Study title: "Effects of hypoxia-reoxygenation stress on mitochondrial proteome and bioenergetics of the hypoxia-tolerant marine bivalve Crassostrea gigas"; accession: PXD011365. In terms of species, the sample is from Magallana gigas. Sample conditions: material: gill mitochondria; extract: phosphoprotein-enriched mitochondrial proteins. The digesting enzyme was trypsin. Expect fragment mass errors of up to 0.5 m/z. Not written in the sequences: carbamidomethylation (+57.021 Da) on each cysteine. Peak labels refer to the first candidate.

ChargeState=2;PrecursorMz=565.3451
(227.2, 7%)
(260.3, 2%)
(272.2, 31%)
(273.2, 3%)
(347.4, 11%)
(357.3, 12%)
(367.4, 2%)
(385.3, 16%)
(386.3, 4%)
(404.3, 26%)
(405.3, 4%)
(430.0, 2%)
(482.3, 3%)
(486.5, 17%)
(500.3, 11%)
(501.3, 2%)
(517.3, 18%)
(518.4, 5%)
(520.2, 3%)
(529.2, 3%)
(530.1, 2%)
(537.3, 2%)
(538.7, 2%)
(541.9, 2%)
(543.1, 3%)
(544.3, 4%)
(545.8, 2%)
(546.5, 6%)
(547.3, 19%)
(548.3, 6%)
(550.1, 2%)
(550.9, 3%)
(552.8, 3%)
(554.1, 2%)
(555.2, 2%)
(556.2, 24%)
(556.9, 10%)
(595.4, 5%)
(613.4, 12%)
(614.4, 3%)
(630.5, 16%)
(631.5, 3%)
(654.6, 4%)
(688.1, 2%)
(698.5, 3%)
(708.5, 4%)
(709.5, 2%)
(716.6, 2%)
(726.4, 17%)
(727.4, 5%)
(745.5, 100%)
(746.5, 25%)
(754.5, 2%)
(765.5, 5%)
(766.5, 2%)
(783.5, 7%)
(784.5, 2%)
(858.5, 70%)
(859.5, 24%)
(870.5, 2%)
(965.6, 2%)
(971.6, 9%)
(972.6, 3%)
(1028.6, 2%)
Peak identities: 260.3 = y2; 272.2 = b3; 347.4 = y3; 357.3 = a4; 367.4 = b4-H2O; 385.3 = b4; 404.3 = y4; 405.3 = y4 iso1; 430.0 = y8²⁺; 482.3 = b5-H2O; 486.5 = y9²⁺; 500.3 = b5; 501.3 = b5 iso1; 517.3 = y5; 518.4 = y5 iso1; 556.2 = parent-H2O²⁺; 595.4 = b6-H2O; 613.4 = b6; 614.4 = b6 iso1; 630.5 = y6; 631.5 = y6 iso1; 698.5 = a7; 708.5 = b7-H2O; 709.5 = b7-H2O iso1; 726.4 = b7; 745.5 = y7; 746.5 = y7 iso1; 765.5 = b8-H2O; 766.5 = b8-H2O iso1; 783.5 = b8; 784.5 = b8 iso1; 858.5 = y8; 859.5 = y8 iso1; 870.5 = b9; 965.6 = b10-H2O; 971.6 = y9; 972.6 = y9 iso1
Candidate: TGLIDLIGSLK (very strong)
Modified residues: none | Monoisotopic mass: 1128.6754 Da | Error: +0.2 ppm | Explained intensity: 82% | Bond coverage: 8 of 10 | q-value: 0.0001 | Stretches of unproven order: T1-G2, L10-K11